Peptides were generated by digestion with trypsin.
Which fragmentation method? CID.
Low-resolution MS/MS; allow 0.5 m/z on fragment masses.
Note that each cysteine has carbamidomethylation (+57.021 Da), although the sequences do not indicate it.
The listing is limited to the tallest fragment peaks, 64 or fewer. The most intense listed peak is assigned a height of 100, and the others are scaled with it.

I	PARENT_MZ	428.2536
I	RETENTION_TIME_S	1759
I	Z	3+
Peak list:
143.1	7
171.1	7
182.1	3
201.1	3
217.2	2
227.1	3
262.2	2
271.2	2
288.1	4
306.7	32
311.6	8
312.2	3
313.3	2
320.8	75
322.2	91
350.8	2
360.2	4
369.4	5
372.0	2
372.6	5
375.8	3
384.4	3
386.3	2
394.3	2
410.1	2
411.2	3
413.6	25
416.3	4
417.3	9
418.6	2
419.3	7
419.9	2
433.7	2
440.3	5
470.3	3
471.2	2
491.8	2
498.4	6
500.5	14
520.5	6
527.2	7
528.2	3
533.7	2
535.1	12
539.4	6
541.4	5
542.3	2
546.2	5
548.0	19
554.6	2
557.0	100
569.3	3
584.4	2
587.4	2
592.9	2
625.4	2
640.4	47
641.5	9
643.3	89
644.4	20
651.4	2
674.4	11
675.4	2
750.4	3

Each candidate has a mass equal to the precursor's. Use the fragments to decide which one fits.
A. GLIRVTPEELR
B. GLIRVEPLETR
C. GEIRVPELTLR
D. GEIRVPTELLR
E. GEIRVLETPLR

A, i.e. GLIRVTPEELR. Count of matched b and y ions: 17 for A, 7 for B, 3 for C, 4 for D and 3 for E.

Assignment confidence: confident
Explained peaks: 143.1 -> a2; 171.1 -> b2; 311.6 -> b6-18(2+); 320.8 -> b6(2+); 322.2 -> y5(2+); 369.4 -> b7(2+); 413.6 -> y7-17(2+) or y7-18(2+); 417.3 -> y3; 440.3 -> b4; 498.4 -> b9(2+); 500.5 -> y8(2+); 539.4 -> b5; 546.2 -> y4; 548.0 -> y9-18(2+); 557.0 -> y9(2+); 625.4 -> y5-18; 640.4 -> b6; 641.5 -> b6 M+1; 643.3 -> y5; 644.4 -> y5 M+1